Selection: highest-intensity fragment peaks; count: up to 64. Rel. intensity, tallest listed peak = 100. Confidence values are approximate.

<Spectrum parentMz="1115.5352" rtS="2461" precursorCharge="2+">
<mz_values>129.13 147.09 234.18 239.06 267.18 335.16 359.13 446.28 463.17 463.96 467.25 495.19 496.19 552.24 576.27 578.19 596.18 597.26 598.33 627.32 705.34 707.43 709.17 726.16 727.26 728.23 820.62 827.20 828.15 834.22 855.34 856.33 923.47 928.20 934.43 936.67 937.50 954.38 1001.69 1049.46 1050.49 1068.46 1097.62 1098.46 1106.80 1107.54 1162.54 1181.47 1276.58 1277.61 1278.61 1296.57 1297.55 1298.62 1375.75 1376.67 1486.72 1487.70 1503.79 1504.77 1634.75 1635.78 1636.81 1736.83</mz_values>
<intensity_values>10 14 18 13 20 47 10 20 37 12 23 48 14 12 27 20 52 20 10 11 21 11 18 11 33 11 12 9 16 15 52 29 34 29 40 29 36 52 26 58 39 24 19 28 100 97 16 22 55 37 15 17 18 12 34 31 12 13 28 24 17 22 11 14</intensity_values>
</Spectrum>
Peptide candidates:
1. VEEHTMQVNIDTQELQTSK (confidence 0.99)
Modified residues: none
Formula: C92H152N26O36S
Calculated monoisotopic mass: 2229.0583 Da
Mass error: -1.1 ppm
Intensity explained: 69%
Backbone bonds with an ion: 15 of 18
Order not shown by the fragments: V1-E2, E3-H4, T12-Q13
Fragment ions: y1 +K at 147.09, y2 +S at 234.18, y3 +T at 335.16, y4 +Q at 463.17, y5 +L at 576.27, y6 +E at 705.34, y8 +TQ at 934.43, y9 +D at 1049.46, y10 +I at 1162.54, y11 +N at 1276.58, y12 +V at 1375.75, y13 +Q at 1503.79, y14 +M at 1634.75, y17++ +EHT at 1001.69, b4 at 495.19, b5 +T at 596.18, b6 +M at 727.26, b7 +Q at 855.34, b8 +V at 954.38, b9 +N at 1068.46, b10 +I at 1181.47, b11 +D at 1296.57, y1-H2O at 129.13, y13-NH3 at 1486.72, b5-H2O at 578.19, b6-H2O at 709.17, a4 at 467.25, p-H2O++ at 1106.80, b4 iso1 at 496.19, b5 iso1 at 597.26, b6 iso1 at 728.23, b7 iso1 at 856.33, y9 iso1 at 1050.49, y11 iso1 at 1277.61, y12 iso1 at 1376.67, y13-NH3 iso1 at 1487.70, y13 iso1 at 1504.77, y14 iso1 at 1635.78

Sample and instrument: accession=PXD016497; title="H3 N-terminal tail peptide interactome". The sample under study is from Xenopus laevis. Conditions of this sample: material: egg extract; extract: biotinylated H3.3 N-terminal tail peptide pull-down, streptavidin beads. Enzymatic digestion was performed using trypsin. Instrument used: Orbitrap Fusion. Fragmentation used: HCD. Low-resolution MS/MS; allow 0.5 m/z on fragment masses.